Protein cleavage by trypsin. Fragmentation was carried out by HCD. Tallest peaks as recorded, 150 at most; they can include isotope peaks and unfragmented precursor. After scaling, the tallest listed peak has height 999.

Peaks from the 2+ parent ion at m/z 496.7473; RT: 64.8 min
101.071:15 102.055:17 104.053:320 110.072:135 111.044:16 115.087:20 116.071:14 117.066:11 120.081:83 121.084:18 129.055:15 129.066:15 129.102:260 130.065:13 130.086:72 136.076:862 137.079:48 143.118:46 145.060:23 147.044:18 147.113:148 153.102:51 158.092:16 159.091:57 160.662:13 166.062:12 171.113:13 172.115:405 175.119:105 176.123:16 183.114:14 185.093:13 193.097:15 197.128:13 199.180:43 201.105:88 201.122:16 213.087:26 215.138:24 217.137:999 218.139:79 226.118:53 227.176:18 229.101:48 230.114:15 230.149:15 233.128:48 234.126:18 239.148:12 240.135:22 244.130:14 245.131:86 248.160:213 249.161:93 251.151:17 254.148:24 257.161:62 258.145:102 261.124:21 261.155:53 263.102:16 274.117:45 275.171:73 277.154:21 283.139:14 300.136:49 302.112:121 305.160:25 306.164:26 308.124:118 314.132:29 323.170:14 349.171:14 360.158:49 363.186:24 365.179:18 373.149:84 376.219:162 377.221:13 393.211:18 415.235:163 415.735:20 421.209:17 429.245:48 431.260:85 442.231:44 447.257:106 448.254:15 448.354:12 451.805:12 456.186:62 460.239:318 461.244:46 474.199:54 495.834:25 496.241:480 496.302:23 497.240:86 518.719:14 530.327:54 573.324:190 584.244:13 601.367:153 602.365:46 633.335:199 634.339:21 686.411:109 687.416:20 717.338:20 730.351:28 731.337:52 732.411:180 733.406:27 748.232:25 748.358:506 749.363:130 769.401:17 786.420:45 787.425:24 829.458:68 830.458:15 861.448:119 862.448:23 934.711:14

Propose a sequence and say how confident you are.
MIDWATQK
Confidence in the match: 99%

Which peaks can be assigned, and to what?
101.071 immonium Q, 104.053 immonium M, 129.102 y1-H2O, 130.086 y1-NH3, 147.113 y1, 159.091 immonium W, 217.137 a2, 218.139 a2 M+1, 245.131 b2, 257.161 y2-H2O, 258.145 y2-NH3, 275.171 y2, 360.158 b3, 373.149 internal DWA, 376.219 y3, 377.221 y3 M+1, 429.245 y4-H2O, 447.257 y4, 474.199 internal DWAT, 633.335 y5, 634.339 y5 M+1, 730.351 y6-H2O, 731.337 y6-NH3, 748.358 y6, 749.363 y6 M+1, 861.448 y7, 862.448 y7 M+1